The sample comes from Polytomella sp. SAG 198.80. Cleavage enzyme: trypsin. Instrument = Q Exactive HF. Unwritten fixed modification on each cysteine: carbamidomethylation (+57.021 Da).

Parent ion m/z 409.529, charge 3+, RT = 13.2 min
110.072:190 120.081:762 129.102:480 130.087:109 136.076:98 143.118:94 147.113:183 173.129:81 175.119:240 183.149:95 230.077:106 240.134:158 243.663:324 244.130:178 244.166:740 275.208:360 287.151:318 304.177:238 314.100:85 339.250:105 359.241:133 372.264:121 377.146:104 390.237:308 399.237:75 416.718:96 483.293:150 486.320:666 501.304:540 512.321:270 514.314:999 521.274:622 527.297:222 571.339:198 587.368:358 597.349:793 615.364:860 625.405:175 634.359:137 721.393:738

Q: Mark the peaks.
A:
120.081: Imm-F
129.102: y1-H2O
130.087: y1-NH3
147.113: y1
275.208: y2
377.146: b3
390.237: y3
416.718: y7-H2O^2
521.274: y4
634.359: y5
721.393: y6

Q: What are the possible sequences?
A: FNDESLMDKK
ID confidence: 99%

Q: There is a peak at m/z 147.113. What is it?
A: The ion observed at m/z 147.113 is y1. It represents the last residue (K), charge 1+.

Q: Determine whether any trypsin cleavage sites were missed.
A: Cleavage was missed after K9, for a total of 1.

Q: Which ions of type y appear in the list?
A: y1, y2, y3, y4, y5 and y6.

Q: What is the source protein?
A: 3-oxoacyl-[acyl-carrier-protein] synthase (PPAR00522_LOCUS16765, A0A7S0V9B0, Polytomella parva), residues 92 to 101.